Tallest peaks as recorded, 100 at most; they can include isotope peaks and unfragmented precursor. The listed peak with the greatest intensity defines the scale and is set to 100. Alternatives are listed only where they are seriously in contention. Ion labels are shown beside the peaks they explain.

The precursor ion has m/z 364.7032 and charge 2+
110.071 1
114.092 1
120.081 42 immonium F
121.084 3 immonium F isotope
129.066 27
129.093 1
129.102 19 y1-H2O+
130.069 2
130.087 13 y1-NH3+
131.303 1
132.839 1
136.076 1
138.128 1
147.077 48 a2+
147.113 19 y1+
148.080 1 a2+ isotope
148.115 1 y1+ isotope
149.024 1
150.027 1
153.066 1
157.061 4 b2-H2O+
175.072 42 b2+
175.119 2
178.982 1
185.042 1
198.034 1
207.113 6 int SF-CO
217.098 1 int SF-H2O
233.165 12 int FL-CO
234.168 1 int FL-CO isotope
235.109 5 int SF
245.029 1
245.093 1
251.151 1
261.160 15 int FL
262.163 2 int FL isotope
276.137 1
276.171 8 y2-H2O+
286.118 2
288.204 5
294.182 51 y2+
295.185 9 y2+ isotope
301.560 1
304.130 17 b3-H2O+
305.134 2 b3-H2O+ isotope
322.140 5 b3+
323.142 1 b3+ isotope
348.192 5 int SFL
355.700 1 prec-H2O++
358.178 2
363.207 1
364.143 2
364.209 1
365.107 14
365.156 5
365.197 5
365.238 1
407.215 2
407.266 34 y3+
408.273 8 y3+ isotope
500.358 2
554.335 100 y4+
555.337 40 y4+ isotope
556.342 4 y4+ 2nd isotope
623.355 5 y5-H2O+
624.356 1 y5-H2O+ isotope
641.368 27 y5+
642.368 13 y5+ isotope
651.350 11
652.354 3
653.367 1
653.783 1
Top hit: SSFLFK, very strong
Theoretical neutral mass: 727.3905 Da; Explained intensity: 84%; Bond coverage: 5 of 5; Taxon: Homo sapiens; Neutral mass: 727.392 Da; Order taken from the database: none

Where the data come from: Material from Homo sapiens was analysed. Digestion of the proteins employed trypsin. The technique used to fragment the peptides was HCD.